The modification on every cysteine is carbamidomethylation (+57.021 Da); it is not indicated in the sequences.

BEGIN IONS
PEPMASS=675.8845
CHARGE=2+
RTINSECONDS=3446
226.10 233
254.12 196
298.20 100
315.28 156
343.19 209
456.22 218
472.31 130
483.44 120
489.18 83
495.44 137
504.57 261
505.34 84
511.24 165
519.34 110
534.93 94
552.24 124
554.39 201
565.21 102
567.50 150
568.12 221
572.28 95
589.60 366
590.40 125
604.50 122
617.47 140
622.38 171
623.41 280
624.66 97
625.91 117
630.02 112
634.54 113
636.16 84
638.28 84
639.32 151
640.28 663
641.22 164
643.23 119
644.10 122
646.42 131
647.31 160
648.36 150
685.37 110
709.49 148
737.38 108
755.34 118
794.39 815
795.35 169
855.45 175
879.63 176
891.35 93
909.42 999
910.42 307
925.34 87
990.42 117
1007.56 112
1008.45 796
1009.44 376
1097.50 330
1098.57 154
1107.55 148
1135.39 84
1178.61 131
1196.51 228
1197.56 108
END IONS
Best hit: ATAVVDGAFK[+8.0142]EVK[+8.0142]
Reliability: 99%
Precursor mass error: +1.4 ppm
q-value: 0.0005
Neutral mass: 1349.754 Da
Peak labels: 226.10 b3-H2O | 254.12 y2 | 343.19 b4 | 519.34 y4 | 554.39 y10^2+ | 589.60 y11^2+ | 640.28 y12^2+ | 685.37 b8 | 737.38 y6 | 794.39 y7 | 795.35 y7 isotope | 909.42 y8 | 910.42 y8 isotope | 1008.45 y9 | 1009.44 y9 isotope | 1097.50 b11 | 1098.57 b11 isotope | 1107.55 y10 | 1178.61 y11 | 1196.51 b12 | 1197.56 b12 isotope

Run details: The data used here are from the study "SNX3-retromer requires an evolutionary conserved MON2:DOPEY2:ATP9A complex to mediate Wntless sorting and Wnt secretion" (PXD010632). The sample material stems from Homo sapiens. Sample conditions: strain: RPE-1; material: cell lysate; extract: GFP nanotrap immunoprecipitation; silac channels: GFP (light), GFP-SNX3 (medium), GFP-SNX12 (heavy). Peptides were produced with trypsin as the protease. MS2 spectra: CID, acquired on LTQ Orbitrap Velos. Fragment masses are of low resolution, good to about 0.5 m/z.